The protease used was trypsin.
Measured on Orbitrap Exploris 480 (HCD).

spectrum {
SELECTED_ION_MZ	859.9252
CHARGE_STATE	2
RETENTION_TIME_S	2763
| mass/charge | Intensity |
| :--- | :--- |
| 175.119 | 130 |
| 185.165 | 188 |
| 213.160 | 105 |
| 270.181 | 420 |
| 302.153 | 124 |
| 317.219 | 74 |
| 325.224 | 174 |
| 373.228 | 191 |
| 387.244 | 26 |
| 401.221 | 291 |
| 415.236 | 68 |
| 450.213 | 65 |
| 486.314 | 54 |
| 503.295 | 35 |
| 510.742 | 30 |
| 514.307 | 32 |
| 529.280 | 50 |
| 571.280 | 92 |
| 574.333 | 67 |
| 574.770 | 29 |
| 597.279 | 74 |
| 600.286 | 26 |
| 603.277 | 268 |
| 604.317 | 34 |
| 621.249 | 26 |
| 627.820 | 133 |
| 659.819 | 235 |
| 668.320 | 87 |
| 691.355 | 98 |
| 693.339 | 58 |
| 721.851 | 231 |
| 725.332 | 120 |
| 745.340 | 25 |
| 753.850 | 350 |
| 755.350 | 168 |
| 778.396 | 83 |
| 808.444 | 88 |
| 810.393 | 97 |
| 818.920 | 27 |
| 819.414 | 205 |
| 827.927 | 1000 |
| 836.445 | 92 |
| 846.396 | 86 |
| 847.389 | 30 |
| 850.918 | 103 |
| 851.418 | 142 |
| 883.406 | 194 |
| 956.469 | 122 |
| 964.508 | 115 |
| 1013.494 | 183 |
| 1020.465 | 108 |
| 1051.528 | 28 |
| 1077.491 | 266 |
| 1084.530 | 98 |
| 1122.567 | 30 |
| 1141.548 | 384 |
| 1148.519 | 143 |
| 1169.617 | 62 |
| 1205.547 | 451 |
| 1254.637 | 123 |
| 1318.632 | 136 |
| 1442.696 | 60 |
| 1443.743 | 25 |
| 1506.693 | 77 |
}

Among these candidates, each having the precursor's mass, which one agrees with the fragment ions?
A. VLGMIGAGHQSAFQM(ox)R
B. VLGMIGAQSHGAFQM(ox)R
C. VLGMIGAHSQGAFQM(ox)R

A, that is, VLGMIGAGHQSAFQM(ox)R.

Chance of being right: 99%
Marked peaks: y1+ at 175.119 | a2+ at 185.165 | b2+ at 213.160 | b3+ at 270.181 | LGM internal at 302.153 | a4+ at 373.228 | b4+ at 401.221 | LGMI internal at 415.236 | y3+ at 450.213 | a5+ at 486.314 | y8++ at 510.742 | b5+ at 514.307 | y11-CH4SO++ at 571.280 | y10++ at 574.770 | y4+ at 597.279 | y11++ at 603.277 | y5-CH4SO+ at 604.317 | y12-CH4SO++ at 627.820 | y12++ at 659.819 | y5+ at 668.320 | y6-CH4SO+ at 691.355 | y13-CH4SO++ at 693.339 | y14-CH4SO++ at 721.851 | y13++ at 725.332 | y14-NH3++ at 745.340 | y14++ at 753.850 | y6+ at 755.350 | y15-CH4SO++ at 778.396 | a9+ at 808.444 | y15++ at 810.393 | y7-CH4SO+ at 819.414 | prec-CH4SO++ at 827.927 | b9+ at 836.445 | prec-H2O++ at 850.918 | prec-NH3++ at 851.418 | y7+ at 883.406 | y8-CH4SO+ at 956.469 | b10+ at 964.508 | y9-CH4SO+ at 1013.494 | y8+ at 1020.465 | b11+ at 1051.528 | y9+ at 1077.491 | y10-CH4SO+ at 1084.530 | b12+ at 1122.567 | y11-CH4SO+ at 1141.548 | y10+ at 1148.519 | y11+ at 1205.547 | y12-CH4SO+ at 1254.637 | y12+ at 1318.632 | y14-CH4SO+ at 1442.696 | y14+ at 1506.693